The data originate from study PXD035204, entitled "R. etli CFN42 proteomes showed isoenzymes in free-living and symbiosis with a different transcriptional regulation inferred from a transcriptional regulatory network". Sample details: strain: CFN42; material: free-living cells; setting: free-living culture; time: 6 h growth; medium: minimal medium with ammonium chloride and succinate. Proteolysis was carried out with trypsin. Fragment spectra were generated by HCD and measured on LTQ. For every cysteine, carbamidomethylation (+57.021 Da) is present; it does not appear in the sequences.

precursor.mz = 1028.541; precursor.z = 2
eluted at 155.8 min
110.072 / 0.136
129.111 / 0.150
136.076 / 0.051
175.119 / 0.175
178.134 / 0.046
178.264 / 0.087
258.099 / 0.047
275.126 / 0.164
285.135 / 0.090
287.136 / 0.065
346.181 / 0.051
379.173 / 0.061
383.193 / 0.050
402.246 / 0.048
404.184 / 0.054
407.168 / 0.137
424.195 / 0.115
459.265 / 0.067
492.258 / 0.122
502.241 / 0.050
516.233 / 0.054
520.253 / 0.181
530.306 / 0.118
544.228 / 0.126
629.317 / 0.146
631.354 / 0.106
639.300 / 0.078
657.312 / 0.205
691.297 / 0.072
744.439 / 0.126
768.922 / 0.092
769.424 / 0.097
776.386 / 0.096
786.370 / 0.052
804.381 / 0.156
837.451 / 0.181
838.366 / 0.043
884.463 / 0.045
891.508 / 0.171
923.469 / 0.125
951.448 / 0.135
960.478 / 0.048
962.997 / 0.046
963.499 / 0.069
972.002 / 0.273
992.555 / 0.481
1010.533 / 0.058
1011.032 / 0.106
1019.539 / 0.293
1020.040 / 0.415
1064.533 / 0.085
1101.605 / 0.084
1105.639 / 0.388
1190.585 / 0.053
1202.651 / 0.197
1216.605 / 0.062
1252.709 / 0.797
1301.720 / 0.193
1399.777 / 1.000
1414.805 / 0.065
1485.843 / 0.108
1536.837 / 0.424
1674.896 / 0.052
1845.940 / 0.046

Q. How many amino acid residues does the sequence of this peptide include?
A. It contains 19 residues.

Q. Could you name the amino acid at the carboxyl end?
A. Arginine (R)

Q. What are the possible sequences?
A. LPGDHHFFITFLTGAAGVR
ID confidence: confident, 99%

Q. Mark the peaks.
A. 175.119 y1, 402.246 y4, 530.306 y6, 631.354 y7, 744.439 y8, 891.508 y9, 992.555 y10, 1105.639 y11, 1252.709 y12, 1399.777 y13, 1536.837 y14, 768.922 y14^2, 837.451 y15^2, 1845.940 y17, 923.469 y17^2, 972.002 y18^2, 383.193 b4, 520.253 b5, 657.312 b6, 804.381 b7, 951.448 b8, 1064.533 b9, 962.997 y18-H2O^2, 502.241 b5-H2O, 639.300 b6-H2O, 786.370 b7-H2O, 492.258 a5, 629.317 a6, 776.386 a7, 1019.539 precursor-H2O^2, 1020.040 precursor-NH3^2, 275.126 internal HH, 285.135 internal HF, 407.168 internal PGDH, 544.228 internal PGDHH, 691.297 internal PGDHHF, 110.072 imm. H, 769.424 y14^2 M+1, 963.499 y18-H2O^2 M+1

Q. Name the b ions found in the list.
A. b4, b5, b6, b7, b8 and b9.

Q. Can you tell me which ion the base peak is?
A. That peak, m/z 1399.777, is y13: the last 13 residues (FFITFLTGAAGVR), charge 1+.

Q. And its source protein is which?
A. Hypothetical conserved protein (RHE_CH02800, Q2K6G7), residues 33 to 51.

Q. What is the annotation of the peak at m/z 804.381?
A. Ion: b7. m/z: 804.381. Corresponds to the first 7 residues (LPGDHHF), charge 1+.